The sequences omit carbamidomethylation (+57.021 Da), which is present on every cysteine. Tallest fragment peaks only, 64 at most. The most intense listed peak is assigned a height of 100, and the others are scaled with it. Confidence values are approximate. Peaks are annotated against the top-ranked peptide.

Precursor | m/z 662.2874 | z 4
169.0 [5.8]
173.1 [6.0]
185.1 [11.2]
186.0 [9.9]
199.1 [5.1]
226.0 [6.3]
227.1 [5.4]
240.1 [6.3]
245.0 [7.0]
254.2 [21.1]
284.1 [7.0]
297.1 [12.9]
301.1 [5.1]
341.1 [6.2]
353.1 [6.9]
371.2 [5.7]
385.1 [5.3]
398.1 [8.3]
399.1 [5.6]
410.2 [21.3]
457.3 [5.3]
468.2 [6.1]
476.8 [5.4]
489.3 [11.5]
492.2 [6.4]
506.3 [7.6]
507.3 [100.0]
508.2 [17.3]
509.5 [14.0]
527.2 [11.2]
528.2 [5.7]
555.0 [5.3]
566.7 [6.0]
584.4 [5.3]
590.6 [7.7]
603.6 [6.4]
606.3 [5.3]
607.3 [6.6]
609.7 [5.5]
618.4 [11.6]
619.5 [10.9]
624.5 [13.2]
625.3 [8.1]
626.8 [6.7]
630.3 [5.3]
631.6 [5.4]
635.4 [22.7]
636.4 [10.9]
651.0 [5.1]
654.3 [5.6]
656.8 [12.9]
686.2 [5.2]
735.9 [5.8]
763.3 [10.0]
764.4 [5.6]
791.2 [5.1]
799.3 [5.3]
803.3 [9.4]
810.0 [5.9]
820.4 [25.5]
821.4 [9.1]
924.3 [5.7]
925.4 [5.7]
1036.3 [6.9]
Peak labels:
| m/z | ion |
|---|---|
| 185.1 | y1 |
| 410.2 | y3 |
| 507.3 | y4 |
| 254.2 | y4 2+ |
| 635.4 | y5 |
| 763.3 | y6 |
| 820.4 | y7 |
| 245.0 | b2 |
| 925.4 | b8 |
| 799.3 | b14 2+ |
| 489.3 | y4-H2O |
| 618.4 | y5-NH3 |
| 803.3 | y7-NH3 |
| 284.1 | b3-H2O |
| 398.1 | b4-H2O |
| 527.2 | b5-H2O |
| 1036.3 | b9-H2O |
| 508.2 | y4 iso1 |
| 636.4 | y5 iso1 |
| 764.4 | y6 iso1 |
| 821.4 | y7 iso1 |
Possible sequences: {"EDGNEEDK(+8.01)ENQGDETQGQQPPQR(+10.01)": 0.99}
Mods: a heavy SILAC label on K8 and a heavy SILAC label on R23 | Formula: C90[13C]12H158N28[15N]6O48 | Explained intensity: 54% | From protein: Y-box-binding protein 1 (YBX1, P67809) | Measured neutral mass: 2645.120 Da

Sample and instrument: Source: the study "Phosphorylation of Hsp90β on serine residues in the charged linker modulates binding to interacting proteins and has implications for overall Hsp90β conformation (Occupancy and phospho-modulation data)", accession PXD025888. Source organism: Homo sapiens. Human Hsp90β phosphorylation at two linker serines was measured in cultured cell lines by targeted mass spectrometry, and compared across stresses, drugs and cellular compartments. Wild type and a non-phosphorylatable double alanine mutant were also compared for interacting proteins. Hsp90β immunopurified, SDS-PAGE, trypsin/LysC digestion, SILAC heavy reference mixed 1:1; or miST digestion with TiO2 phosphopeptide enrichment. Orbitrap Fusion, nanoLC C18, PRM or DDA. MS used: Orbitrap Fusion. Fragment m/z values are accurate only to about 0.5.